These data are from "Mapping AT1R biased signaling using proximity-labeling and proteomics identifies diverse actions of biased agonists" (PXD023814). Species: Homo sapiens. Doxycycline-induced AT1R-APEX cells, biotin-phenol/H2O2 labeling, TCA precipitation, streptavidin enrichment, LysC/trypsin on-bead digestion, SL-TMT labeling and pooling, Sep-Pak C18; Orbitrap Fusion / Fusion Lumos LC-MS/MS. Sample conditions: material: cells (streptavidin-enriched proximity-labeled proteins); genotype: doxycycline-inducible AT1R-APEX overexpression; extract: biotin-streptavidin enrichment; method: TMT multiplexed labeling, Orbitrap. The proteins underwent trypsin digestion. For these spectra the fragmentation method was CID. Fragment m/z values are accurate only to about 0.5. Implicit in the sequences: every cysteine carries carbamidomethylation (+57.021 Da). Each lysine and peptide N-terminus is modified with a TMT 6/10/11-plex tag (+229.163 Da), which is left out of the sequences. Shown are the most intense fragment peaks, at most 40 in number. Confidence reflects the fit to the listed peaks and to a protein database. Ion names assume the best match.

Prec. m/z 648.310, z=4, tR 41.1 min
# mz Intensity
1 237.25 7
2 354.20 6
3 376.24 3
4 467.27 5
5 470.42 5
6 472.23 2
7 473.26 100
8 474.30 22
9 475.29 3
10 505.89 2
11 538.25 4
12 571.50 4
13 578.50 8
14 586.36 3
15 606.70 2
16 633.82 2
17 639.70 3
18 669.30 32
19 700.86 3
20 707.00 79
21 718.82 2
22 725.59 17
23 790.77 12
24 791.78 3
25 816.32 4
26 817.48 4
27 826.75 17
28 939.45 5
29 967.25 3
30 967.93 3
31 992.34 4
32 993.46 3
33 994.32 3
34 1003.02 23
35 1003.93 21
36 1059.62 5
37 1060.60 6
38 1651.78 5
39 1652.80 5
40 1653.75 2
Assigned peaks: 237.25 is y2(2+); 376.24 is y1; 470.42 is y8(2+); 473.26 is y2; 474.30 is y2 13C; 505.89 is y9(2+); 571.50 is y10(2+); 586.36 is y3; 718.82 is y12(2+); 725.59 is b10(2+); 790.77 is b11(2+); 826.75 is b12(2+); 939.45 is y8; 967.25 is b16(2+); 992.34 is b7; 1003.02 is b17(2+); 1059.62 is b18(2+); 1651.78 is b12; 1652.80 is b12 13C
Best match: DNDSESDYM[Oxidation]FMAPGAGAIPK (prob. 85%)
Mods: oxidation on M9; Chemical formula: C106[13C]8H174N24[15N]2O38S2; Theoretical neutral mass: 2589.2133 Da; Bond coverage: 9 of 19; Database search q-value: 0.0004; Source protein: Insulin receptor substrate 4 (IRS4, O14654); Measured neutral mass: 2589.211 Da